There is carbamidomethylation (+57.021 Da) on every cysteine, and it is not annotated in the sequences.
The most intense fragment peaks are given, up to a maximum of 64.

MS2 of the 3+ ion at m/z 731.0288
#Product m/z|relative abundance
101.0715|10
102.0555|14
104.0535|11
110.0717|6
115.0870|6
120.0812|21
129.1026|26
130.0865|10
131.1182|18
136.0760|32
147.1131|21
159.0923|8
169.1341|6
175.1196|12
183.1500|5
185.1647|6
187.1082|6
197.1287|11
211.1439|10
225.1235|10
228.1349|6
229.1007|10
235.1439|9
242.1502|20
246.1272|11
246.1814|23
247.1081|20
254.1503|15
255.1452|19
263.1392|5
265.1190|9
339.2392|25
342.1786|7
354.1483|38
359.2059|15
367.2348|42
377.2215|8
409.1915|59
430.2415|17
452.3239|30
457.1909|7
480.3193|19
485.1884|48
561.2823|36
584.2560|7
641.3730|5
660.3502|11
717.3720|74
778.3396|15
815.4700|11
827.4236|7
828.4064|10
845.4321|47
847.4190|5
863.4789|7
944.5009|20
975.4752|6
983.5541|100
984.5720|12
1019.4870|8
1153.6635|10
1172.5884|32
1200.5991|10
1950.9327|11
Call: LQGGSDKEGFPMVQGVMAPSR - confident, 99%
Modified residues: none; Molecular formula: C93H151N27O30S2; Monoisotopic mass: 2190.0562 Da; Explained intensity: 34%; Bonds covered: 10 of 20; Source protein: 40S ribosomal protein S6 (Tb09.244.2630, Q38CX3); Taxon: Trypanosoma brucei; Residues the ladder does not order: L1-Q2, G3-F10, P11-M12, P19-S20
Assigned peaks: {"imm Q": 101.0715, "imm E": 102.0555, "imm M": 104.0535, "imm F": 120.0812, "y1": 175.1196, "b2-NH3": 225.1235, "b2": 242.1502, "y3-NH3": 342.1786, "y3": 359.2059, "y4": 430.2415, "y5": 561.2823, "y6": 660.3502, "y7": 717.3720, "y8-H2O": 827.4236, "y8-NH3": 828.4064, "y8": 845.4321, "y9": 944.5009, "y19++": 975.4752, "b10": 1019.4870, "y11": 1172.5884}

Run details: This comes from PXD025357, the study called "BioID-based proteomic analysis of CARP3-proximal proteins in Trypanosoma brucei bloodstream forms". Sample: Trypanosoma brucei. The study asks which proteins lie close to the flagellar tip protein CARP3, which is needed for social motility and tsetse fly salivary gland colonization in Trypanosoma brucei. Experimental condition: material: cells; time: bloodstream form. Peptides were generated by digestion with trypsin. Tandem mass spectra were obtained on Q Exactive. Processing: isotope clusters collapsed and converted to charge 1; other peaks left as measured.